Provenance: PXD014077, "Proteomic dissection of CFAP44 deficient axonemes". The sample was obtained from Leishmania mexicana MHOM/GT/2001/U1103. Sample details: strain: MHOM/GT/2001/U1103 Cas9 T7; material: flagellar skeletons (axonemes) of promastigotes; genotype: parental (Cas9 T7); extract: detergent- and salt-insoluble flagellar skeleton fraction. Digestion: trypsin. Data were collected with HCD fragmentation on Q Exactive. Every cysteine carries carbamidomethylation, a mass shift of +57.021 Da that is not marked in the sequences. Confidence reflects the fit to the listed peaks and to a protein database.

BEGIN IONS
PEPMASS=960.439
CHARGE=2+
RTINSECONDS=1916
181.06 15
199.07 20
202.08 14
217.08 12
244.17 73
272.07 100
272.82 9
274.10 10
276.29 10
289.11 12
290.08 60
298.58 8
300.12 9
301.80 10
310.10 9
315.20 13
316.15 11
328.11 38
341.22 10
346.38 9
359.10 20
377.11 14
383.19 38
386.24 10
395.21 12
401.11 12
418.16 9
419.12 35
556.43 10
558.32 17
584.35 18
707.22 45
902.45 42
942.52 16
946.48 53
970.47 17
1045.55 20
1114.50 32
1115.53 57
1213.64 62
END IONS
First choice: (ac)-SCESNSPAVDTTATAAAPK
Conf.: firm
Modifications: acetylation on the N-terminus | Elemental formula: C77H126N22O33S | Calculated mass: 1918.8578 Da | Intensity explained: 65% | Bonds covered: 9 of 18 | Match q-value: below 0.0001 | Precursor neutral mass: 1918.863 Da | Order not shown by the fragments: S1-C2, S4-S6, P7-A8, D10-A13, T14-A15, P18-K19
Annotated peaks:
- b2-H2O+, 272.07
- y2+, 244.17
- y13+, 1213.64
- b2+, 290.08
- y10+, 946.48
- b6+, 707.22
- PAVD internal, 383.19
- b3+, 419.12
- ES-H2O internal, 199.07
- y11+, 1045.55
- CES-H2O internal, 359.10
- y6+, 558.32
- SN internal, 202.08
- CES internal, 377.11
- y3+, 315.20
- ES internal, 217.08
- SNS internal, 289.11
- b3-H2O+, 401.11
- VDT internal, 316.15
- y4+, 386.24